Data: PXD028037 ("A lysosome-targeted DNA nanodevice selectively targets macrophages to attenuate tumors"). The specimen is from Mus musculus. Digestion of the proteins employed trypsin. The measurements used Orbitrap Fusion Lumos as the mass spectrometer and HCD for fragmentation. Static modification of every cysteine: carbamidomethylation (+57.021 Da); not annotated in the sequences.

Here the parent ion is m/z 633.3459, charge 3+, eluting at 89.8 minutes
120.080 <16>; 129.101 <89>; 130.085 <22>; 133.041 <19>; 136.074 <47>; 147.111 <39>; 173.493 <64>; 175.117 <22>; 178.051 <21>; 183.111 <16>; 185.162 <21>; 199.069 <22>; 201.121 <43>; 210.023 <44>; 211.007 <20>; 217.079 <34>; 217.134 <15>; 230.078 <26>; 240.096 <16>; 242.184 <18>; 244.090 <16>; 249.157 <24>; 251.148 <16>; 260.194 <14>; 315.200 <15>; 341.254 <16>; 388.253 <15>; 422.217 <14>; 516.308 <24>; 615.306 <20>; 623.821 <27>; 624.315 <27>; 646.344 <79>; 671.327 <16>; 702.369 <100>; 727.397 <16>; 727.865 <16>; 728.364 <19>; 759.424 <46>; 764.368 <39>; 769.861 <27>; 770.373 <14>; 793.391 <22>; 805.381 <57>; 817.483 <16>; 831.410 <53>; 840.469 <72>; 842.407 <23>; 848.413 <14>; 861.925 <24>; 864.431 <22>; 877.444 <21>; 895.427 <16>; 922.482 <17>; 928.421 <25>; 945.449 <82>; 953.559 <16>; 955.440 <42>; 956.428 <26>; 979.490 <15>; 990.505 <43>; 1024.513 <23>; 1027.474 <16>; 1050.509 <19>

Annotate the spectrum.
- 147.111: y1 +K
- 260.194: y2 +L
- 388.253: y3 +Q
- 516.308: y4 +Q
- 702.369: y6 +GE
- 831.410: y7 +E
- 945.449: y8 +N
- 242.184: b2 +IK
- 341.254: b3 +V
- 840.469: b7
- 953.559: b8 +I
- 129.101: y1-H2O
- 130.085: y1-NH3
- 928.421: y8-NH3
- 770.373: y13-H2O 2+

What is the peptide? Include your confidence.
IKVLEEQINEGEQQLK (prob. 0.99)

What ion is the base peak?
m/z: 702.369 | Ion: y6 | Description: the last 6 residues (GEQQLK), charge 1+

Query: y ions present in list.
y1, y2, y3, y4, y6, y7 and y8.

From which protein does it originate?
Sorting nexin-4 (Snx4, Q91YJ2), residues 375 to 390; the same sequence is also encoded elsewhere (other genes: 1).